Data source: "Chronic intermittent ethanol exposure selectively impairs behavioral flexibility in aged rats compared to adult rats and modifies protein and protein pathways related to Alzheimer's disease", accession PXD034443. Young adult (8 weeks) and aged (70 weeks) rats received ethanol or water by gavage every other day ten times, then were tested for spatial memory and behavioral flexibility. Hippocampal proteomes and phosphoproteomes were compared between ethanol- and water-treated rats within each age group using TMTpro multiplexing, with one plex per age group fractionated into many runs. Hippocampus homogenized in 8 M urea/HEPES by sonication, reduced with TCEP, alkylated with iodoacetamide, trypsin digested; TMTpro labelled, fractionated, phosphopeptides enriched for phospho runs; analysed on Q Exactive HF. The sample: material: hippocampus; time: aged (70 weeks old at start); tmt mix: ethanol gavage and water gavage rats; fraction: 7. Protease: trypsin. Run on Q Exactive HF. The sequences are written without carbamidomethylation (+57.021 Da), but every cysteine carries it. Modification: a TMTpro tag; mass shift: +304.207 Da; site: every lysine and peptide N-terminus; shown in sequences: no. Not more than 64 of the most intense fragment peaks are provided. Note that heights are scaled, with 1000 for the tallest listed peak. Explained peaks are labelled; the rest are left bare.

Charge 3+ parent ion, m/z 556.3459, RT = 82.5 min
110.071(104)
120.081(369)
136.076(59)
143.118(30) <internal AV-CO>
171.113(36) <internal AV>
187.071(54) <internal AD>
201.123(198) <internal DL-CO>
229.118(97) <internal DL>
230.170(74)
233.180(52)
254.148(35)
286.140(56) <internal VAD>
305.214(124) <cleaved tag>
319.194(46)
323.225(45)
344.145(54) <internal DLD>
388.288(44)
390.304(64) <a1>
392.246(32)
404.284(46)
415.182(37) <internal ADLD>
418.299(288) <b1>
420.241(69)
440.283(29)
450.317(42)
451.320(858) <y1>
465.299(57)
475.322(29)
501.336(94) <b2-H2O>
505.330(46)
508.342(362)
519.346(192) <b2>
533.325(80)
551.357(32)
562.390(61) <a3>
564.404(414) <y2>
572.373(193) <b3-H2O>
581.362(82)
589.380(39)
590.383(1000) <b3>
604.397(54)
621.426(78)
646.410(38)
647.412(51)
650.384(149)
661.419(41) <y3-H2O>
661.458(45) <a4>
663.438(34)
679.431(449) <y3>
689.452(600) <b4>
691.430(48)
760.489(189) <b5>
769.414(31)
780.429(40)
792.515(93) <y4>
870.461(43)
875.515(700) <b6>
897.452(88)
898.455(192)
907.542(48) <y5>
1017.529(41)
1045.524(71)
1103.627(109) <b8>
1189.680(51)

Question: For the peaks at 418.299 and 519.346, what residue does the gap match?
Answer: With a residue mass of 101.048, threonine (T) matches the gap of 101.047.

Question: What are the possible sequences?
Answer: ITAVADLDLK, 99%